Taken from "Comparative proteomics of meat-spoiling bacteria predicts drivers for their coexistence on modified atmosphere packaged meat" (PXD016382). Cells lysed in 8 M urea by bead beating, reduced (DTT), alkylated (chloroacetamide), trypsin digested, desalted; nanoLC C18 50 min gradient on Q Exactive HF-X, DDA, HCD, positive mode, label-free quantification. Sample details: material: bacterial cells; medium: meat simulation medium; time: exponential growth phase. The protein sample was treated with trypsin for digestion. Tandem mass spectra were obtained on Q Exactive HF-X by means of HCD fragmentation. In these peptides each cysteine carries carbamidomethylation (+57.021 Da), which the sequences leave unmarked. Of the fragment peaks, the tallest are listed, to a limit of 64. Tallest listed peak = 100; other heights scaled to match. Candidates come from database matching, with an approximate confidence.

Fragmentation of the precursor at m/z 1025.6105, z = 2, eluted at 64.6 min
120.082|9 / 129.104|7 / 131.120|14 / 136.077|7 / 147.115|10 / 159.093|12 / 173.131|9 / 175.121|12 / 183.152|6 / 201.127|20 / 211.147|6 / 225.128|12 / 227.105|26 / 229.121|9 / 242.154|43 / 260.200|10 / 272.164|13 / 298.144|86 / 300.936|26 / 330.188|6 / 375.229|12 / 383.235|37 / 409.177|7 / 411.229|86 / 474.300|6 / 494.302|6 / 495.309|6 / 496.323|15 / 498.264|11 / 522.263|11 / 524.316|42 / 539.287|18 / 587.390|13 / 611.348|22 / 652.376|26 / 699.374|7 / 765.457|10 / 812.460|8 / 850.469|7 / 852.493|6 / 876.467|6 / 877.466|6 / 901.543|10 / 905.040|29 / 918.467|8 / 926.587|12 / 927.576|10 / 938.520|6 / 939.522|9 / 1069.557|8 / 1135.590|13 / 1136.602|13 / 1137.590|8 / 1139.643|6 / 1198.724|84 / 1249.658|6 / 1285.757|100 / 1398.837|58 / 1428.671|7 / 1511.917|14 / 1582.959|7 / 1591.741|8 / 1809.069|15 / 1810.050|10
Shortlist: {"IQPEAIISPTVTNVLVDLK": 0.99}
Formula: C93H160N22O29; Precursor error: +16.7 ppm; Share of listed intensity explained: 70%; Cleavages seen: 12 of 18; Source protein: DEAD-box ATP-dependent RNA helicase CshB (cshB, A0A1D2K914); Protein positions: 211-229; Taxon: Brochothrix thermosphacta; Observed mass: 2049.206 Da; Specificity: one end was not made by the enzyme; Residues the ladder does not order: I1-Q2, P3-E4, P9-V11, T12-V14
Peak assignments: y12 at 1285.757, internal PEAI at 411.229, internal PEA at 298.144, y11 at 1198.724, y13 at 1398.837, b2 at 242.154, internal PEAII at 524.316, y17^2 at 905.040, b6 at 652.376, internal PE at 227.105, internal PEAIIS at 611.348, internal IS at 201.127, b5 at 539.287, y17 at 1809.069, y14 at 1511.917, y5 at 587.390, b2-NH3 at 225.128, y3 at 375.229, b5-NH3 at 522.263, y8 at 901.543, y1 at 147.115, b7 at 765.457, y2 at 260.200, internal IS-CO at 173.131, internal DL at 229.121, y15 at 1582.959, y1-H2O at 129.104, b8 at 852.493, y4 at 474.300